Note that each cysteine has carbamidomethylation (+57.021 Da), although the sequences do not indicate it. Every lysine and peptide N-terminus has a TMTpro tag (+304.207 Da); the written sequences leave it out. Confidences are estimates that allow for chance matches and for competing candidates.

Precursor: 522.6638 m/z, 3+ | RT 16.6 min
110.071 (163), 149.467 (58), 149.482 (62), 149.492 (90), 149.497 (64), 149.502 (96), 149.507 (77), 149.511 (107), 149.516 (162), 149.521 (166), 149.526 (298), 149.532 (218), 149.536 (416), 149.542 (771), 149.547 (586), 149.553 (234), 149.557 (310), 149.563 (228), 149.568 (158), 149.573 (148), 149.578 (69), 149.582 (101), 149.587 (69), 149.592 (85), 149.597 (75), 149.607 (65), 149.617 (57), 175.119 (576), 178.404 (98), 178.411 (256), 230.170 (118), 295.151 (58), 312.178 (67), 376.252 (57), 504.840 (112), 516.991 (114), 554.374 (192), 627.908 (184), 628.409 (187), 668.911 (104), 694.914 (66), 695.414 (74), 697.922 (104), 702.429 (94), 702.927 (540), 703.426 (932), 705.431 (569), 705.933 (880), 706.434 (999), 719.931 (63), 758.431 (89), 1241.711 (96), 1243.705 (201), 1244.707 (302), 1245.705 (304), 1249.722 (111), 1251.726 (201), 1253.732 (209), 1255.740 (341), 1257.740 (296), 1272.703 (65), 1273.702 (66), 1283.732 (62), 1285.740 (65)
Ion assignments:
175.119  y1
554.374  b5²⁺
628.409  b6²⁺ iso1
627.908  b6²⁺
110.071  immonium H
516.991  prec-NH3³⁺
504.840  b4²⁺
758.431  y6
312.178  y2
295.151  y2-NH3
376.252  b1
Assignment: AKSIVFHR
P(correct): 90%
PTMs: only the fixed ones | Chemical formula: C60[13C]14H122N16[15N]4O16 | Precursor error: -0.2 ppm | Matched intensity: 13% | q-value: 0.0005 | From protein: GTP-binding nuclear protein Ran (RAN, P62826) | Organism: Homo sapiens | Precursor neutral mass: 1564.970 Da | Order taken from the database: S3-I4

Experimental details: Species of origin: Homo sapiens. The sample: strain: HCT116; material: cell lysate; extract: soluble fraction after 48-58 °C heat gradient; multiplexed treatments: water control, O-acetyl-ADP-ribose, ADP-ribose, nicotinamide, NAD, AMP (1 mM each). Cleaved with trypsin. Mass spectrometer Orbitrap Fusion Lumos, fragmentation HCD.